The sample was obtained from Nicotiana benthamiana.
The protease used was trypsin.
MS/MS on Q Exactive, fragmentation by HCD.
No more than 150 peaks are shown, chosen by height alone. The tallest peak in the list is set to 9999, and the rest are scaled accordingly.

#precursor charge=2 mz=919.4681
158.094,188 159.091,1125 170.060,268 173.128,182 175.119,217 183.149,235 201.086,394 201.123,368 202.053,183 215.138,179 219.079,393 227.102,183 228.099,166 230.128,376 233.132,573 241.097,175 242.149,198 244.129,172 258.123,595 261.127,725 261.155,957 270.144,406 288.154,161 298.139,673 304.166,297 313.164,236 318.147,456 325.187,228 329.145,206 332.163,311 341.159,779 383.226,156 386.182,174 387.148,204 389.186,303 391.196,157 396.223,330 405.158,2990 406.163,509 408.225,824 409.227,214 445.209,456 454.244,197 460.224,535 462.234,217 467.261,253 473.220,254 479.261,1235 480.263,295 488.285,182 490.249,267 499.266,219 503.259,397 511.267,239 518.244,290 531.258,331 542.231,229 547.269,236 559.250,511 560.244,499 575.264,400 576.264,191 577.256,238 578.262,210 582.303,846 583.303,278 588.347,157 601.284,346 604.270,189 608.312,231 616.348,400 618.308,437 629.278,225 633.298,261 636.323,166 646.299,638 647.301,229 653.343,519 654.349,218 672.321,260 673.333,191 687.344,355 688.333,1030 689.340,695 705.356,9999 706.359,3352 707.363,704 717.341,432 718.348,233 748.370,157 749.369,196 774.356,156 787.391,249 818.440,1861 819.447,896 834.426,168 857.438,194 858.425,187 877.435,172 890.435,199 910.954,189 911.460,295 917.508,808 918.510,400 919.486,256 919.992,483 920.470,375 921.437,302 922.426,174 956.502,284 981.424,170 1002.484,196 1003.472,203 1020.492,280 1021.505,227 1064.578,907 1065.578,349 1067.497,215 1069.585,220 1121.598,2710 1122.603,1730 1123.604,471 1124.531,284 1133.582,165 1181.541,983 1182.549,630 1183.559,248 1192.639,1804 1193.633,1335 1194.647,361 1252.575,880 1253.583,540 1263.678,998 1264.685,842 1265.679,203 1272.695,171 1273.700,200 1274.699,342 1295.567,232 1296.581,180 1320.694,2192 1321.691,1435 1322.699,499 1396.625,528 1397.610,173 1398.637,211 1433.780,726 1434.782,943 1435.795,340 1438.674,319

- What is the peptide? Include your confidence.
  1. WAM[Oxidation]LGAAGFVIPEAFNK (near certain, 99%)

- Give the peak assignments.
  159.09  W immonium
201.09  internal EA
219.08  internal AM[Oxidation]
227.10  internal PE
230.13  a2
233.13  internal M[Oxidation]L-28
242.15  internal LGA
244.13  y2-17
258.12  b2
261.13  internal M[Oxidation]L
261.16  y2
298.14  internal PEA
304.17  internal GFV
318.15  internal M[Oxidation]LG
332.16  internal AM[Oxidation]L
341.16  b3-64
387.15  b3-18
389.19  internal AM[Oxidation]LG
391.20  y3-17
405.16  b3
406.16  b3 M+1
408.23  y3
409.23  y3 M+1
445.21  internal PEAF
454.24  b4-64
462.23  y4-17
479.26  y4
480.26  y4 M+1
490.25  a4
511.27  b5-64
518.24  b4
547.27  a5
559.25  internal PEAFN
575.26  b5
576.26  b5 M+1
582.30  b6-64
583.30  b6-64 M+1
618.31  a6
646.30  b6
647.30  b6 M+1
653.34  b7-64
654.35  b7-64 M+1
687.34  y6-18
688.33  y6-17
689.34  a7
705.36  y6
706.36  y6 M+1
707.36  y6 M+2
717.34  b7
718.35  b7 M+1
774.36  b8
818.44  y7
819.45  y7 M+1
910.95  prec-17(2+)
911.46  prec-17(2+) M+1
917.51  y8
918.51  y8 M+1
921.44  b9
956.50  b10-64
1002.48  b10-18
1020.49  b10
1021.51  b10 M+1
1064.58  y9
1065.58  y9 M+1
1069.59  b11-64
1121.60  y10
1122.60  y10 M+1
1123.60  y10 M+2
1133.58  b11
1192.64  y11
1193.63  y11 M+1
1263.68  y12
1264.69  y12 M+1
1265.68  y12 M+2
1320.69  y13
1321.69  y13 M+1
1322.70  y13 M+2
1433.78  y14
1434.78  y14 M+1
1435.80  y14 M+2

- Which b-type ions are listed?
  b2, b3, b4, b5, b6, b7, b8, b9, b10 and b11.